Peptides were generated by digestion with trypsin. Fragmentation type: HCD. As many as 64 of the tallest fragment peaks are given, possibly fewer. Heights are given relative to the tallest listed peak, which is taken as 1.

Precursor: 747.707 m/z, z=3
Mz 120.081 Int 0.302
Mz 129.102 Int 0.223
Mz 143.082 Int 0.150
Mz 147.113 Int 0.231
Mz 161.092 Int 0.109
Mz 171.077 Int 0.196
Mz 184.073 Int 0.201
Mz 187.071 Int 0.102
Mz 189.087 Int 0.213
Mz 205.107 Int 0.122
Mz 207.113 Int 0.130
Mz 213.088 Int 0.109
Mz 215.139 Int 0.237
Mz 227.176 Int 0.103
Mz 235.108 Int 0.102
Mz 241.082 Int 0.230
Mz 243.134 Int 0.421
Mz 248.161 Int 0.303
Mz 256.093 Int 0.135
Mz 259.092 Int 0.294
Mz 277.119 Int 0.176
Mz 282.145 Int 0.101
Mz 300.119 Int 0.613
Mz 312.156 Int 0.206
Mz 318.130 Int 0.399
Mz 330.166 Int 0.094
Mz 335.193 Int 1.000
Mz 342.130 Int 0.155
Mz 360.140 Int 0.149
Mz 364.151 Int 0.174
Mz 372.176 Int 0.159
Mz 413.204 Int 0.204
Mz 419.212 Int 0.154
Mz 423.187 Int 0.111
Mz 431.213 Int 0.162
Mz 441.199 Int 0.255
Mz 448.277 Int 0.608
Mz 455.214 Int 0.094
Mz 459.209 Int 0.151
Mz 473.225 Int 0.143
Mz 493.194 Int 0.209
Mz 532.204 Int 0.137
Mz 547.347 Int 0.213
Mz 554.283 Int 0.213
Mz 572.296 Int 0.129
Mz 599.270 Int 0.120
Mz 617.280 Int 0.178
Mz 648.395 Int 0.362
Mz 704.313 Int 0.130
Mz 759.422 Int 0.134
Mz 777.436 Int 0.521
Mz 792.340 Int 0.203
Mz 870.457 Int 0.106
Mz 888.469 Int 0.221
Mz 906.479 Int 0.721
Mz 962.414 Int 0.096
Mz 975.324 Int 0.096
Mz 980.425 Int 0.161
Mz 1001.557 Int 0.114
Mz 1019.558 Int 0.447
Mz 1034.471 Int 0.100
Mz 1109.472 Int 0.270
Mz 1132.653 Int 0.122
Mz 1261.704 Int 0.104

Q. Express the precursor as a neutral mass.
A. Result 2240.099 Da; calc: (m/z − 1.00728) × 3.

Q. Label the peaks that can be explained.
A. 120.08 -> imm. F | 129.10 -> y1-H2O | 147.11 -> y1 | 161.09 -> a2 | 171.08 -> b2-H2O | 187.07 -> internal GE | 189.09 -> b2 | 207.11 -> internal SF-CO | 215.14 -> internal Q(deam)I-CO | 227.18 -> internal IL | 235.11 -> internal SF | 241.08 -> internal EE-H2O | 243.13 -> internal Q(deam)I | 248.16 -> y2 | 259.09 -> internal EE | 277.12 -> internal FE | 300.12 -> b3-H2O | 312.16 -> internal SQ(deam)I-H2O | 318.13 -> b3 | 330.17 -> internal SQ(deam)I | 335.19 -> y3 | 342.13 -> internal EET-H2O | 360.14 -> internal EET | 364.15 -> internal ESF | 372.18 -> internal EEI | 413.20 -> b4-H2O | 431.21 -> b4 | 448.28 -> y4 | 459.21 -> internal EETV | 473.23 -> internal LEET | 493.19 -> internal ESFE | 547.35 -> y5 | 599.27 -> b6-H2O | 617.28 -> b6 | 648.40 -> y6 | 704.31 -> b7 | 759.42 -> y7-H2O | 777.44 -> y7 | 888.47 -> y8-H2O | 906.48 -> y8 | 962.41 -> b9-H2O | 980.43 -> b9 | 1001.56 -> y9-H2O | 1019.56 -> y9 | 1109.47 -> b10 | 1132.65 -> y10 | 1261.70 -> y11

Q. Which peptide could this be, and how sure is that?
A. TSQ(deam)IGESFEEILEETVISTK
ID confidence: near certain